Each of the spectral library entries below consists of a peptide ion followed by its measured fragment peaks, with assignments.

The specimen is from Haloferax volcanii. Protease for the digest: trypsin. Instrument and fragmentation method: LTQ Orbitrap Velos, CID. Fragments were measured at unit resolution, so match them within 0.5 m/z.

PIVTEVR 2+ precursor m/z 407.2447
183.18 Th / 0.26 "a2"
207.16 Th / 0.09
211.20 Th / 0.21 "b2"
273.10 Th / 0.10
274.30 Th / 0.14 "y2"
276.23 Th / 0.06
283.06 Th / 0.08
285.15 Th / 0.08
294.96 Th / 0.05
312.97 Th / 0.14
316.01 Th / 0.08
317.33 Th / 0.06
318.48 Th / 0.06
332.64 Th / 0.08
333.25 Th / 0.05
336.43 Th / 0.12
341.54 Th / 0.09
345.86 Th / 0.44
348.91 Th / 0.06
349.86 Th / 0.06
358.38 Th / 0.08
358.99 Th / 0.08
361.22 Th / 0.06
362.46 Th / 0.12
363.71 Th / 0.06
365.85 Th / 0.13
366.86 Th / 0.16
367.53 Th / 0.11
369.02 Th / 0.18
371.51 Th / 0.14
372.60 Th / 0.08
373.30 Th / 0.05
373.99 Th / 0.12
375.72 Th / 0.11
377.72 Th / 0.10
378.35 Th / 0.09
382.35 Th / 0.06
383.29 Th / 0.07
425.56 Th / 0.06
437.76 Th / 0.08
438.38 Th / 0.11
443.55 Th / 0.06
446.40 Th / 0.05
450.36 Th / 0.09
453.90 Th / 0.10
461.66 Th / 0.10
462.72 Th / 0.09
465.42 Th / 0.05
471.43 Th / 0.06
472.88 Th / 0.09
480.21 Th / 0.22
489.34 Th / 0.05
504.38 Th / 0.23 "y4"
505.53 Th / 0.06 "y4 13C"
511.47 Th / 0.10
522.99 Th / 0.06
528.03 Th / 0.12
529.21 Th / 0.06
532.85 Th / 0.06
536.24 Th / 0.06
577.41 Th / 0.06
603.48 Th / 1.00 "y5"
604.48 Th / 0.41 "y5 13C"
699.60 Th / 0.06
How sure: good